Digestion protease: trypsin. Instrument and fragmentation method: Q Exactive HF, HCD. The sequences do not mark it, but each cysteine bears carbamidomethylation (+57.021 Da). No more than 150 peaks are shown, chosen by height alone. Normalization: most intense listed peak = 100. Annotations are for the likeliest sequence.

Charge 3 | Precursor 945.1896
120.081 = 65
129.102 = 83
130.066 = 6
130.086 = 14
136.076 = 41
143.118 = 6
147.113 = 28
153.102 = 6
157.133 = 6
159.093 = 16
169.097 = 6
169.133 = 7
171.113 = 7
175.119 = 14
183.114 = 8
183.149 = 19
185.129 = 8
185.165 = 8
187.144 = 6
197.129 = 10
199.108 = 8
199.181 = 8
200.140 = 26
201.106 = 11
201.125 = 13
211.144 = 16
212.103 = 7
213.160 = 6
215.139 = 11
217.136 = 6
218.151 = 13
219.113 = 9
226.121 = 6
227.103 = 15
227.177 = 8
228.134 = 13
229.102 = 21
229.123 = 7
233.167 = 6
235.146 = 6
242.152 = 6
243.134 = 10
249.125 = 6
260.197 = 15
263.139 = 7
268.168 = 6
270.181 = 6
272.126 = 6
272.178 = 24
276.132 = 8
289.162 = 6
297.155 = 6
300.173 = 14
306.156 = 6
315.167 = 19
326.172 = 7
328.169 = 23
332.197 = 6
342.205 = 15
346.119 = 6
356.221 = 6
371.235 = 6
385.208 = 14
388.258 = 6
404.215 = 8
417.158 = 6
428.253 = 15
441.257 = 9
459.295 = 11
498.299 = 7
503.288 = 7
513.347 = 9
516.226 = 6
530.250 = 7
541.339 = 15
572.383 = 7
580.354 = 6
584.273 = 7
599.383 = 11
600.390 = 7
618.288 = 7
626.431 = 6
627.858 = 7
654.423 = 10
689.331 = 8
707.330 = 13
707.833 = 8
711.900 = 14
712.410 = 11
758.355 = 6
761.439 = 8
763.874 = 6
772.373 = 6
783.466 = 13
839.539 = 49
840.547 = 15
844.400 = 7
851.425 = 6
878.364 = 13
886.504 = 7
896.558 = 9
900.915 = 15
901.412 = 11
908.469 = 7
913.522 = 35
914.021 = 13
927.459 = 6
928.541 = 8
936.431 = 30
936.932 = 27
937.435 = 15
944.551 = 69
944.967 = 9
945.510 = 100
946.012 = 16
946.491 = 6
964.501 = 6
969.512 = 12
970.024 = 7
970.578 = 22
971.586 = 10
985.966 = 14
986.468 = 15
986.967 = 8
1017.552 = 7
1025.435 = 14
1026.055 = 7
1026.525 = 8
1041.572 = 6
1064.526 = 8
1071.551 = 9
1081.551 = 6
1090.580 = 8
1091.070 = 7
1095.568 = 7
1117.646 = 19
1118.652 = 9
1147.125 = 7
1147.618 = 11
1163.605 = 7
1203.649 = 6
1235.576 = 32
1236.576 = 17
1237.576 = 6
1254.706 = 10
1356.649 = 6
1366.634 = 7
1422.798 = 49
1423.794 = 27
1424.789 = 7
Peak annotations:
| m/z | ion |
|---|---|
| 129.102 | y(1)-H2O |
| 120.081 | imm(F) |
| 1422.798 | y(13) |
| 839.539 | y(8) |
| 147.113 | y(1) |
| 1423.794 | y(13) isotope |
| 200.140 | b(2) |
| 970.578 | y(9) |
| 1117.646 | y(10) |
| 315.167 | b(3) |
| 428.253 | b(4) |
| 840.547 | y(8) isotope |
| 541.339 | b(5) |
| 342.205 | int(DLL) |
| 260.197 | y(2) |
| 130.086 | y(1)-NH3 |
| 711.900 | y(13)^2 |
| 783.466 | b(7) |
| 969.512 | y(18)^2 |
| 1147.618 | y(21)^2 isotope |
| 459.295 | y(4) |
| 1254.706 | y(11) |
| 654.423 | b(6) |
| 971.586 | y(9) isotope |
| 1118.652 | y(10) isotope |
| 896.558 | b(8) |
| 183.114 | b(2)-NH3 |
| 761.439 | y(14)^2 |
| 1090.580 | y(20)^2 |
| 1147.125 | y(21)^2 |
| 572.383 | y(5) |
| 1424.789 | y(13) 2nd isotope |
| 627.858 | y(11)^2 |
| 326.172 | int(EVP) |
| 1026.055 | y(19)^2 |
| 1017.552 | y(19)-NH3^2 |
| 268.168 | int(VPA) |
| 297.155 | b(3)-H2O |
| 388.258 | y(3) |
| 371.235 | y(3)-NH3 |
| 1203.649 | y(22)^2 |
| 306.156 | int(PAH) |
| 356.221 | int(LLE) |
Interpretation: AKDLLLEIGTEEVPAHFMPGILAQLK
Assignment confidence: 0.99
Chemical formula: C130H213N31O37S; Calculated mass: 2832.5459 Da; Error: +0.4 ppm; Intensity explained: 36%; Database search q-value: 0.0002; Precursor neutral mass: 2832.547 Da; Order taken from the database: A1-K2, G9-E12, P14-A15, P19-I21
Probable co-eluting peptide: AFITHGGSHGVYEGICNAVPMVLMPLFGDQMDNAK, charge 4, m/z 944.95; its peaks: y(2) 218.151, b(2) 219.113, b(3) 332.197, y(9) 1025.435, b(11) 1064.526, y(11) 1235.576